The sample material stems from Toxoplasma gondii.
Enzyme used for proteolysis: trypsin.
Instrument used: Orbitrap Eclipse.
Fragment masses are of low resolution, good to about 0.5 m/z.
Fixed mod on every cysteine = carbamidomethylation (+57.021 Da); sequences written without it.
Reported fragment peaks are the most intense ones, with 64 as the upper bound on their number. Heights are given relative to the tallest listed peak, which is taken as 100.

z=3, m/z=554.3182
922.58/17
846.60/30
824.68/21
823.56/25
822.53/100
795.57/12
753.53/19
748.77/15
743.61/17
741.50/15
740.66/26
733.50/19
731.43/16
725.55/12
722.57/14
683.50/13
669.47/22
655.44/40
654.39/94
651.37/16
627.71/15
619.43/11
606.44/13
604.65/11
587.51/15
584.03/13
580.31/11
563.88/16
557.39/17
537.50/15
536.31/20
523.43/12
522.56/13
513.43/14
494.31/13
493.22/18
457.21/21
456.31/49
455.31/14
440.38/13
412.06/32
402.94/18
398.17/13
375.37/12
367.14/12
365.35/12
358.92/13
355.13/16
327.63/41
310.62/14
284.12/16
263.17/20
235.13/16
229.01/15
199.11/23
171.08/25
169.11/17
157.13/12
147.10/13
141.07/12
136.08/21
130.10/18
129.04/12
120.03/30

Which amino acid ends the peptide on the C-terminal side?
R (arginine).

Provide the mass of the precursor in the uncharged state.
Evaluating 3 × (m/z − 1.00728) gives 1659.933 Da.

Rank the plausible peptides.
ASVAQLVAVPAPTPSPR (99%)

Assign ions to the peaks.
- y1-H2O, 157.13
- y6^2+, 327.63
- y8^2+, 412.06
- y4, 456.31
- y5, 557.39
- y6, 654.39
- y6 isotope, 655.44
- b7, 669.47
- y7, 725.55
- y16^2+, 795.57
- y8, 822.53
- y8 isotope, 823.56

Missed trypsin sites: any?
Zero missed sites.

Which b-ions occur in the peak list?
b7.

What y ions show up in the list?
y4, y5, y6, y7, y8 and y16.

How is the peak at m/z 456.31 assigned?
For m/z 456.31, the assignment is y4: the last 4 residues (PSPR), charge 1+.